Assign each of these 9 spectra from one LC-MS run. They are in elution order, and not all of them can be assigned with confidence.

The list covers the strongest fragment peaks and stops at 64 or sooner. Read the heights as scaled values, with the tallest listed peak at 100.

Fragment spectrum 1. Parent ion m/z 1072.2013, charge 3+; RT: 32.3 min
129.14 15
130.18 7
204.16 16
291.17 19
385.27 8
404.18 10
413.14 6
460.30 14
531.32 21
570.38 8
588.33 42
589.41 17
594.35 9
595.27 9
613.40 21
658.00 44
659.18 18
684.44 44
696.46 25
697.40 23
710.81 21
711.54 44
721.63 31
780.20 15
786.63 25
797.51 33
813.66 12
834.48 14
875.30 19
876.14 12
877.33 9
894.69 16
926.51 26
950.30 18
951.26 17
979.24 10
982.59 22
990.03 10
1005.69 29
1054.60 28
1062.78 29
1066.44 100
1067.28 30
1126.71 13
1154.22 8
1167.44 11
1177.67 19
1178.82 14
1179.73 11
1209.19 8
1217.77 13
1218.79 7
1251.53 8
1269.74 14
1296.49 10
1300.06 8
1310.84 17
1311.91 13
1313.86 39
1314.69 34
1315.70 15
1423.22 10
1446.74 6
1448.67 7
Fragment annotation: y2 +GK 204.16 | y3 +S 291.17 | y4 +L 404.18 | y6 +PS 588.33 | y13 1177.67 | y14++ +H 658.00 | y17++ +SGI 786.63 | y21+++ 684.44 | y24++ +QQQ 1217.77 | y25++ +W 1310.84 | y29+++ 1005.69 | b6 594.35 | b11 1251.53 | b17++ 950.30 | b19++ +HS 1062.78 | b21++ +GA 1126.71 | b25++ 1313.86 | y1-H2O 129.14 | y6-H2O 570.38 | y6 13C 589.41 | y13 13C 1178.82
Proposed sequence: KAAVSHWQQQSYLDSGIHSGATTTAPSLSGK via the M+1 peak, probability 85%
Organism: Mus musculus

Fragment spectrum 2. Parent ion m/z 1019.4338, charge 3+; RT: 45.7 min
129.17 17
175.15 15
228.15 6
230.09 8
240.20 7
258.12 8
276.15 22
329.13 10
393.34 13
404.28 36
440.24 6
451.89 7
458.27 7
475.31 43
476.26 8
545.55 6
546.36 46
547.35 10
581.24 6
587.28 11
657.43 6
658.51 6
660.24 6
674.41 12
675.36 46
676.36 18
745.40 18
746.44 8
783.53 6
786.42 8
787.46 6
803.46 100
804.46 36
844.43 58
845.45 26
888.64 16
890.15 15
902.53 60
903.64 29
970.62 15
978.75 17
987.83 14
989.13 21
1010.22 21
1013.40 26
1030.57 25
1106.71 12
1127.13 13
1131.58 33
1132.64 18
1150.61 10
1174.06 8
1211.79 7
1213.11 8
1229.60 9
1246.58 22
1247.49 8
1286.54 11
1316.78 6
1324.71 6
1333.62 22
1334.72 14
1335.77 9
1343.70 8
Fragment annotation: -
Proposed sequence: none found

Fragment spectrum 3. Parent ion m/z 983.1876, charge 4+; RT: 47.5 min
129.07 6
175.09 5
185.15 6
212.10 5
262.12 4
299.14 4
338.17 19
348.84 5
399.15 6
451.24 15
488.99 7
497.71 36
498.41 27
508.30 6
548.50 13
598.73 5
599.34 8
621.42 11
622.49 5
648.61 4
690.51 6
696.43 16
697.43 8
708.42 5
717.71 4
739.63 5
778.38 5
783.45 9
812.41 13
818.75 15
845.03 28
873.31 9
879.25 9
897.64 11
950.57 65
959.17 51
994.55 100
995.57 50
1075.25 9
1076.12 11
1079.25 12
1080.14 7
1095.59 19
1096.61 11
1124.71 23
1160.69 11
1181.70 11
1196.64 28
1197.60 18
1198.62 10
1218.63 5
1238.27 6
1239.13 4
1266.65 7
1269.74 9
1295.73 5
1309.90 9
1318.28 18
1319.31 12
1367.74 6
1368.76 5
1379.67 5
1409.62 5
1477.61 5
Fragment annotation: y1 +R 175.09 | y2 +S 262.12 | y3 +H 399.15 | y5 +SL 599.34 | y6 +P 696.43 | y6++ 348.84 | y7 +S 783.45 | y8 +N 897.64 | y9 +P 994.55 | y9++ 497.71 | y10 +T 1095.59 | y10++ 548.50 | y11 +T 1196.64 | y12 +V 1295.73 | y12++ 648.61 | y22++ 1079.25 | y25+++ +PAK 818.75 | y35+++ 1160.69 | b3 +AEH 338.17 | b4 +L 451.24 | b5 +G 508.30 | b6 +L 621.42 | b7 +S 708.42 | b14 1477.61 | b23++ 1124.71 | b26++ +LNG 1266.65 | b26+++ 845.03 | b27++ +C 1318.28 | b27+++ 879.25 | b28++ +V 1367.74 | b14-H3PO4 1379.67 | b26-H3PO4+++ or y25-H2O+++ 812.41 | prec-H3PO4++++ 959.17 | b6 13C 622.49 | y6 13C 697.43 | y9 13C 995.57 | y10 13C 1096.61 | y11 13C 1197.60
Proposed sequence: AEHLGLSGADS(+79.97)DEDPAKSASGGDLNGCVTTPNSPSLHSR, probability 40%; or AEHLGLS(+79.97)GADSDEDPAKSASGGDLNGCVTTPNSPSLHSR, probability 30%; or AEHLGLSGADSDEDPAKS(+79.97)ASGGDLNGCVTTPNSPSLHSR, probability 10%; or AEHLGLSGADSDEDPAKSAS(+79.97)GGDLNGCVTTPNSPSLHSR, probability 5%
Organism: Mus musculus

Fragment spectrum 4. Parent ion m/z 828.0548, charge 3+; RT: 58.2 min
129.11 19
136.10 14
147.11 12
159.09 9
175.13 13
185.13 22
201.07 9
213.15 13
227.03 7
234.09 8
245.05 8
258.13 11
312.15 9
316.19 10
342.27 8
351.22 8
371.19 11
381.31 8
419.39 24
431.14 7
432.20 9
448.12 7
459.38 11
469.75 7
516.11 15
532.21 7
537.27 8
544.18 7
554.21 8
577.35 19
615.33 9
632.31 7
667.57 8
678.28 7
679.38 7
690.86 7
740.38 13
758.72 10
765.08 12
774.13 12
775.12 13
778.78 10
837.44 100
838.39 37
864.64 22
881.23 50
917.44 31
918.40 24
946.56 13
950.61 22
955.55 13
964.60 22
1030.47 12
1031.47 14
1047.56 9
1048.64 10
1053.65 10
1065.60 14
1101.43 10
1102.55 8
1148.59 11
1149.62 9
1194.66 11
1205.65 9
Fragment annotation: y1 +R 175.13 | y5 577.35 | y6 +Y 740.38 | y7 +P 837.44 | y7++ 419.39 | y8 +I 950.61 | y9 +D 1065.60 | y10 +E 1194.66 | y12++ +DA 690.86 | y22++ 1205.65 | b9 917.44 | b9++ 459.38 | b10 +L 1030.47 | b11 +A 1101.43 | y9-H2O 1047.56 | y19-H2O++ 1031.47 | b2-H2O 185.13 | imm Y 136.10 | y7 13C 838.39 | b11 13C 1102.55
Proposed sequence: AMAKDEEAALADAEDIPYESSVR via the M+1 peak, probability 99%
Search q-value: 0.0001
Organism: Mus musculus

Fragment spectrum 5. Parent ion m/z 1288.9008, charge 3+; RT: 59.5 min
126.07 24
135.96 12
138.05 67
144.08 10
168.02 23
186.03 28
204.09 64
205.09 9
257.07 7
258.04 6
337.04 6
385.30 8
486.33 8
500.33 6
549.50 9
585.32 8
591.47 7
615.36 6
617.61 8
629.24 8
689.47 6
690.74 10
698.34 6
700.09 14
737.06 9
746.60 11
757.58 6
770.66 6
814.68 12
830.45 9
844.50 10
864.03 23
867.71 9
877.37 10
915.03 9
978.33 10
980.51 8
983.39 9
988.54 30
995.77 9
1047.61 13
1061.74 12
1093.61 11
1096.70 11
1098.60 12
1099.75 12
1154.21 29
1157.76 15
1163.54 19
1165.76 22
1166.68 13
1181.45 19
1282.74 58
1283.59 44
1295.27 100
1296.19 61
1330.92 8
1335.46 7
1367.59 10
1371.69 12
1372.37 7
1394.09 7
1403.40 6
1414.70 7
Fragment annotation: y4 486.33 | y5 +E 615.36 | y9 1098.60 | y10++ +A 585.32 | y11 +I 1282.74 | y14++ +TED 814.68 | y30+++ 1154.21 | b6 629.24 | b8 +SN 830.45 | b7-H2O 698.34 | imm Y 135.96 | y11 13C 1283.59
Proposed sequence: TDSTHSSNESEYTFSSEFAETEDIAPRTEEPIEK via the M+1 peak, probability 30%

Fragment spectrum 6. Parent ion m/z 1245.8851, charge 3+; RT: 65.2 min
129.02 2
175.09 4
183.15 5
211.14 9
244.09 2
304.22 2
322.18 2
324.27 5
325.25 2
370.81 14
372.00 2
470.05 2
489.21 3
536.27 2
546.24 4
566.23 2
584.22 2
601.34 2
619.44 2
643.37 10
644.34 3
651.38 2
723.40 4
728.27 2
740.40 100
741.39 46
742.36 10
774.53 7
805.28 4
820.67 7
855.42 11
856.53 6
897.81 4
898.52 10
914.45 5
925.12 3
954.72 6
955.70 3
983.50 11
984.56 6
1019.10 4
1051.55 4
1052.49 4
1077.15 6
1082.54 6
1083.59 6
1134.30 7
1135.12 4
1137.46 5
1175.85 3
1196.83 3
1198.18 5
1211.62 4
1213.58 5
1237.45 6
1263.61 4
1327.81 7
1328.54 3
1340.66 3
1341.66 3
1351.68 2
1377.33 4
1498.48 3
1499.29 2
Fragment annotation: y1 +R 175.09 | y2 +E 304.22 | y4 +GQ 489.21 | y5 +G 546.24 | y6 +P 643.37 | y7 +P 740.40 | y7++ 370.81 | y8 +D 855.42 | y9 +Q 983.50 | y10 +V 1082.54 | y11 +E 1211.62 | y12 +E 1340.66 | y17++ 914.45 | b2 +LP 211.14 | b3 +L 324.27 | b5 +PD 536.27 | b6 +D 651.38 | b9 +RED 1051.55 | b11 +GE 1237.45 | b17++ 954.72 | b18++ +E 1019.10 | b22++ 1198.18 | y7-NH3 723.40 | a2 183.15 | y6 13C 644.34 | y7 13C 741.39 | y8 13C 856.53 | y9 13C 984.56
Proposed sequence: LPLPDDREDGELEEGELEDDGAEEVQDPPGGQER via the M+1 peak, probability 85%
Organism: Mus musculus

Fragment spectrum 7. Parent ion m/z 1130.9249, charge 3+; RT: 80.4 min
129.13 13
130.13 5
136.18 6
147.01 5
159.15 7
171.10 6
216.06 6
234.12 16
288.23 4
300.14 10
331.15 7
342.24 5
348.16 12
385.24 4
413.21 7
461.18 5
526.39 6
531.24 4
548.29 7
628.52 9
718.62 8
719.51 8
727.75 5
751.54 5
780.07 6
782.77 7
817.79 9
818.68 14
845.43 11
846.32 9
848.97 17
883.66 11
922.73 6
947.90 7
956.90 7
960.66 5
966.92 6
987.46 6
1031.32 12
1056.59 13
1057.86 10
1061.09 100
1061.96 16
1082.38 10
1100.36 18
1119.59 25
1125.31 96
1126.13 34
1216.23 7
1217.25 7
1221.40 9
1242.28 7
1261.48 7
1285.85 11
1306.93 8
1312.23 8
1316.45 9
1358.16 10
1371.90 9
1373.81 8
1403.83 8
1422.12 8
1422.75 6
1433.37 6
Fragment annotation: y1 +K 147.01 | y2 +S 234.12 | y3 +N 348.16 | y4 +L 461.18 | y5 +S 548.29 | y15++ 818.68 | y22++ 1216.23 | y26++ 1433.37 | b2 +GL 171.10 | b3 +E 300.14 | b4 +I 413.21 | b5 +L 526.39 | b22++ 1242.28 | b23++ +S 1285.85 | b25++ +AT 1371.90 | b26++ +T 1422.12 | b30+++ 1082.38 | y1-H2O 129.13 | y2-H2O 216.06 | y3-NH3 331.15 | y5-NH3 531.24 | y25-H2O++ 1373.81 | b24-H2O++ 1312.23 | a4 385.24 | a8 845.43 | y28+++ or y19-H2O++ 1031.32 | prec-H2O+++ 1125.31
Proposed sequence: GLEILTDMSRPVQLSDRETLLN(+0.98)SATTSLNSK, probability 50%; or GLEILTDMSRPVQ(+0.98)LSDRETLLNSATTSLNSK, probability 25%; or GLEILTDMSRPVQLSDRETLLNSATTSLNSK via the M+1 peak, probability 10%
Organism: Mus musculus

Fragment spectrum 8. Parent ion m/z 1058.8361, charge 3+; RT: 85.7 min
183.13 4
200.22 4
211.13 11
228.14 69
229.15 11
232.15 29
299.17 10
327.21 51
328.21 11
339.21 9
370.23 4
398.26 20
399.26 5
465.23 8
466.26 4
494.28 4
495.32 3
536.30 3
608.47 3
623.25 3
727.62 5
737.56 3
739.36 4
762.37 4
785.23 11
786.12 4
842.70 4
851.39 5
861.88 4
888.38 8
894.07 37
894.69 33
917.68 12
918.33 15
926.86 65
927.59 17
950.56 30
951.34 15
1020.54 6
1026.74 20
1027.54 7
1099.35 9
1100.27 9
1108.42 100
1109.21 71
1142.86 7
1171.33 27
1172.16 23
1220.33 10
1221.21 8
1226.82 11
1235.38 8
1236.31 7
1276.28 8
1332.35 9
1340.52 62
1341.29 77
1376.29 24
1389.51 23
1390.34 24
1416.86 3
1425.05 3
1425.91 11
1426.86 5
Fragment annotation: y2 +GR 232.15 | y4 +FD 494.28 | y5 +E 623.25 | y12++ 727.62 | y13++ +D 785.23 | y14++ +D 842.70 | y19++ 1108.42 | y19+++ 739.36 | y21++ +GS(+79.97) 1220.33 | y23++ +LQ 1340.52 | y24++ +P 1389.51 | y24+++ 926.86 | b2 +VQ 228.14 | b3 +V 327.21 | b4 +A 398.26 | b6 +PL 608.47 | b24++ 1341.29 | b24+++ 894.69 | y20-H3PO4++ 1142.86 | y21-H3PO4++ 1171.33 | y22-H3PO4++ 1235.38 | y25-H3PO4+++ 917.68 | b2-NH3 211.13 | a2 200.22 | a3 299.17 | a4 370.23 | y23+++ or y24-H3PO4+++ 894.07 | y25+++ or y26-H3PO4+++ 950.56 | b24-H2O++ or y23-NH3++ 1332.35 | b4 13C 399.26
Proposed sequence: VQVAPLQGS(+79.97)PPLSHDDRGFEVIEEFDGR, probability 65%; or VQVAPLQGSPPLS(+79.97)HDDRGFEVIEEFDGR, probability 15%
Organism: Mus musculus

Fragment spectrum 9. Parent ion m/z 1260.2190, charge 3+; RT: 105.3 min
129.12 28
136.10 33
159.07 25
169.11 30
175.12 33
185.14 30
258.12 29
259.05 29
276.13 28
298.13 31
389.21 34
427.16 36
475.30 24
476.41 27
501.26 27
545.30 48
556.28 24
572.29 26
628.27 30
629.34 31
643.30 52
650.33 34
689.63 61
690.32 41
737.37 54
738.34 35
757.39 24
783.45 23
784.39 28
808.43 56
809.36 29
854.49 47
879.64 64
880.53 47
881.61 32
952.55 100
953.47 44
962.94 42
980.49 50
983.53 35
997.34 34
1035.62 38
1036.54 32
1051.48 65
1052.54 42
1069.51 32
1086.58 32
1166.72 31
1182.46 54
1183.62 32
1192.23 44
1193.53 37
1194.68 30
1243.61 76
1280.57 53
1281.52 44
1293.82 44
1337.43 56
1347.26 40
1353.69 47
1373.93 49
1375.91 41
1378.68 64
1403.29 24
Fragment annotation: y1 +R 175.12 | y2 +T 276.13 | y3 +I 389.21 | y4 +S(+79.97) 556.28 | y5 +S 643.30 | y8 +PLV 952.55 | y12 1378.68 | y17++ 997.34 | y2-H2O 258.12 | y2-NH3 259.05 | y5-H3PO4 545.30 | y7-H3PO4 757.39 | y8-H3PO4 854.49 | y9-H3PO4 983.53 | b22-H2O++ 1192.23 | imm Y 136.10 | y8 13C 953.47
Proposed sequence: LISDFEDTDGEGGAYTDNELEEPAEEPLVSS(+79.97)ITR, probability 50%; or LISDFEDTDGEGGAYTDNELEEPAEEPLVS(+79.97)SITR, probability 35%
Organism: Mus musculus

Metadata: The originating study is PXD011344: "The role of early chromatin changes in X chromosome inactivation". Biological source: Mus musculus. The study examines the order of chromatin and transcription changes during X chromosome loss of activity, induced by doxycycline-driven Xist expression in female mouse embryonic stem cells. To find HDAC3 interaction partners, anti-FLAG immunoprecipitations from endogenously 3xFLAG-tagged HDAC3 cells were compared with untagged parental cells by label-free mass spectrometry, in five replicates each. Conditions of this sample: strain: TX1072 female embryonic stem cell line or derived clone; material: embryonic stem cell nuclear extract; extract: anti-FLAG immunoprecipitation, on-bead digest. The proteins had been digested by trypsin. MS2 spectra: HCD, acquired on Orbitrap Fusion. Fragment masses are of low resolution, good to about 0.5 m/z.